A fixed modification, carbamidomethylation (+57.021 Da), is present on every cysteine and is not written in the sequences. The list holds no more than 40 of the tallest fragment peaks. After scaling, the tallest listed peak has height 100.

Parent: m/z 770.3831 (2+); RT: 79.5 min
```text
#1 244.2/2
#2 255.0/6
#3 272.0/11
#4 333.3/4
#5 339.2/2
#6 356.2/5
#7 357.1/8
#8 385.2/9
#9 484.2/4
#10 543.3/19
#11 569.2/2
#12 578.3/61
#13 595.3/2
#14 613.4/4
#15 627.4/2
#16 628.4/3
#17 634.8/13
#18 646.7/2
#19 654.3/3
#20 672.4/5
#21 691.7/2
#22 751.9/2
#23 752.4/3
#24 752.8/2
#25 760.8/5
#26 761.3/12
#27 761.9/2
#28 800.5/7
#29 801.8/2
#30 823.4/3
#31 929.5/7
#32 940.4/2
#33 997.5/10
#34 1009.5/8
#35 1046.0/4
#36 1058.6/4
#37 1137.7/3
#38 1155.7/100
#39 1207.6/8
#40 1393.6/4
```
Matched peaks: y2 = 333.3, y4 = 543.3, y5 = 672.4, y6 = 800.5, y7 = 929.5, y8 = 1058.6, y9 = 1155.7, y9^2 = 578.3, y10^2 = 634.8, b2 = 272.0, b3 = 385.2, b8 = 997.5, b10 = 1207.6, b11 = 1393.6, y5-H2O = 654.3, y9-H2O = 1137.7, b2-NH3 = 255.0, a2 = 244.2, a3 = 357.1, precursor-H2O^2 = 761.3
Shortlist:
1) (+27.99)-NEIPEEKEPLWK - 85%
PTMs: formylation on the N-terminus | Elemental formula: C70H106N16O23 | Calculated mass: 1538.7617 Da | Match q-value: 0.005 | Protein match: Plasma membrane ATPase (AB1Y20_014485, A0AB34IDV0) | Species: Prymnesium parvum | Order not fixed by the main ion series: N1-E2, P9-L10

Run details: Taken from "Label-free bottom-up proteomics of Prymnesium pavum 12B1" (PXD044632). This sample is of Prymnesium parvum origin. The sample: strain: 12B1; material: lyophilized cell pellet; extract: tryptic peptides (urea/SDS lysate). Enzymatic digestion was performed using trypsin. Acquisition details: instrument Orbitrap Fusion, fragmentation CID. Fragment m/z values are accurate only to about 0.5.